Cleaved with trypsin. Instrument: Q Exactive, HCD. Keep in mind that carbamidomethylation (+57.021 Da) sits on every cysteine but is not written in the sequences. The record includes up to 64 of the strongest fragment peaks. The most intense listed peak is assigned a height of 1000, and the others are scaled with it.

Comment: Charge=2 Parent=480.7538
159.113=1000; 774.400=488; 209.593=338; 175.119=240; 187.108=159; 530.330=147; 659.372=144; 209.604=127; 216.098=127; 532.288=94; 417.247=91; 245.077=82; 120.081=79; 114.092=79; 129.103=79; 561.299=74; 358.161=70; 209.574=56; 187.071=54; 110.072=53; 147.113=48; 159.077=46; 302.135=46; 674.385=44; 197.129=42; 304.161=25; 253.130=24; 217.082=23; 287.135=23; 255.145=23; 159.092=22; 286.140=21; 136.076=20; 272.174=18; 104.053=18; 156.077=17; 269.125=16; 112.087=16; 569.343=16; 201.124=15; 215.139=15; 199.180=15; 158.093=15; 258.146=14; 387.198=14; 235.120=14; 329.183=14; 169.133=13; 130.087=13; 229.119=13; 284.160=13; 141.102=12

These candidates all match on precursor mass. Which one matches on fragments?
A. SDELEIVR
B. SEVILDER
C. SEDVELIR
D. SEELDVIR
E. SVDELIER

Result: E, SVDELIER. Match counts for b and y ions: 1 for A, 3 for B, 3 for C, 2 for D and 8 for E.

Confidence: confident, 99%
Labelled peaks:
mz,ion
112.087,immonium R-17
158.093,y1-17
159.113,a2
175.119,y1
187.108,b2
217.082,int DE-28
245.077,int DE
287.135,y2-17
302.135,b3
304.161,y2
358.161,int DEL
417.247,y3
530.330,y4
659.372,y5
774.400,y6